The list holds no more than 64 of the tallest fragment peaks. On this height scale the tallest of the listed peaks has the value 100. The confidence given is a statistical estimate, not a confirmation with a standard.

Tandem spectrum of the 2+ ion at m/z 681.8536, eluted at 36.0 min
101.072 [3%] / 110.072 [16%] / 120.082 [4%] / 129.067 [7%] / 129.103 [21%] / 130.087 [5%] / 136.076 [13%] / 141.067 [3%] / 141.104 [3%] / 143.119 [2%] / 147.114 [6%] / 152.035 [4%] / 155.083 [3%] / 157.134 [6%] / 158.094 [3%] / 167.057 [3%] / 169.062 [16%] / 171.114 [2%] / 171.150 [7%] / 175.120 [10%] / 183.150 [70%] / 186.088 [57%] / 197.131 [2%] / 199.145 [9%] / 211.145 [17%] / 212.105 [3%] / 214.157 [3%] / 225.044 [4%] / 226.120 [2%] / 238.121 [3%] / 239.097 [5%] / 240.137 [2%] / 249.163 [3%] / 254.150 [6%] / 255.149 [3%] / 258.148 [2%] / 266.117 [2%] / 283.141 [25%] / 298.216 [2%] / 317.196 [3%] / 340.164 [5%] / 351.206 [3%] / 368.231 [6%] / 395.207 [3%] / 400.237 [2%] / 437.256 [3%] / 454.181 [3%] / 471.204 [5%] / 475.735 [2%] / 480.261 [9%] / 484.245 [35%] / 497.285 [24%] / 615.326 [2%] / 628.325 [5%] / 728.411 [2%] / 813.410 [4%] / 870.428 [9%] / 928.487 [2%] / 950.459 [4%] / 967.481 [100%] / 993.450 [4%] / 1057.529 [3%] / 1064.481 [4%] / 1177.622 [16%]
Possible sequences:
1. GQPIPGGQMPPQR - 99%
Mods: none
Elemental formula: C58H95N19O17S
Precursor mass error: +3.8 ppm
Intensity explained: 70%
Fragment matches: y9 at 967.481; internal PI-CO at 183.150; b2 at 186.088; y9^2 at 484.245; b3 at 283.141; y4 at 497.285; internal PI at 211.145; y11 at 1177.622; b2-NH3 at 169.062; y1 at 175.120; y4-NH3 at 480.261; y8 at 870.428; y5 at 628.325; internal PGGQ at 340.164; internal PGGQM at 471.204; y7 at 813.410; y9-NH3 at 950.459; internal PG at 155.083; imm Q at 101.072; a3 at 255.149; internal PGG at 212.105; a2 at 158.094; b3-NH3 at 266.117; y9-NH3^2 at 475.735; internal QP at 226.120; y3 at 400.237

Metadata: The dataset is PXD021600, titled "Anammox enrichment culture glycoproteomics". Species listed for the study: Candidatus Kuenenia stuttgartensis and Candidatus Brocadia sapporoensis. Sample details: material: enrichment culture biomass. The proteins underwent trypsin digestion. The measurements used Q Exactive as the mass spectrometer and HCD for fragmentation.